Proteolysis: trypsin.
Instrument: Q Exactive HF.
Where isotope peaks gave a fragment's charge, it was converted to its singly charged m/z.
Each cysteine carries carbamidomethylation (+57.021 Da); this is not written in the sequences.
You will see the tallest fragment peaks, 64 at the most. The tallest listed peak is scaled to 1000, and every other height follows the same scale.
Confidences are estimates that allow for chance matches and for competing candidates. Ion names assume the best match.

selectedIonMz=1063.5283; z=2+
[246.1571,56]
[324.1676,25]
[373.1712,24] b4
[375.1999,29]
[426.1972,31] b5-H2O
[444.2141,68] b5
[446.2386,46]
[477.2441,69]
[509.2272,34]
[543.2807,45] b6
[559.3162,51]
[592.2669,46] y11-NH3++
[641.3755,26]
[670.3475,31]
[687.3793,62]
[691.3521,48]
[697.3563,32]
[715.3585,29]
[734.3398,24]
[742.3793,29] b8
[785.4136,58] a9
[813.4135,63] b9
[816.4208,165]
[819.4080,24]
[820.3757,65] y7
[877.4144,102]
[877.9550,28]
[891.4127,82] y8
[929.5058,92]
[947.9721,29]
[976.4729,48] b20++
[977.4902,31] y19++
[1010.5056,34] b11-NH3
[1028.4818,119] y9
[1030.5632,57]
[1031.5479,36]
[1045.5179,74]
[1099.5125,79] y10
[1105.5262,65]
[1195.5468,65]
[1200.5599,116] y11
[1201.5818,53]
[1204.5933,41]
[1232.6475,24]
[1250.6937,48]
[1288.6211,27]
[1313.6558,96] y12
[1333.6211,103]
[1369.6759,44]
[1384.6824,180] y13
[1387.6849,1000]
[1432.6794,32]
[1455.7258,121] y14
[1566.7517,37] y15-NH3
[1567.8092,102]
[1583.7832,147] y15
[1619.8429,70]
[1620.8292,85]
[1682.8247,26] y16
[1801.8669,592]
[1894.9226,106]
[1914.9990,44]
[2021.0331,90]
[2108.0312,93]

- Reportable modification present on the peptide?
  Negative.

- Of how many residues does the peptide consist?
  21 residues.

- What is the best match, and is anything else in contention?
  #1 TAAEAVQAAITAHAEATEQSR [near certain]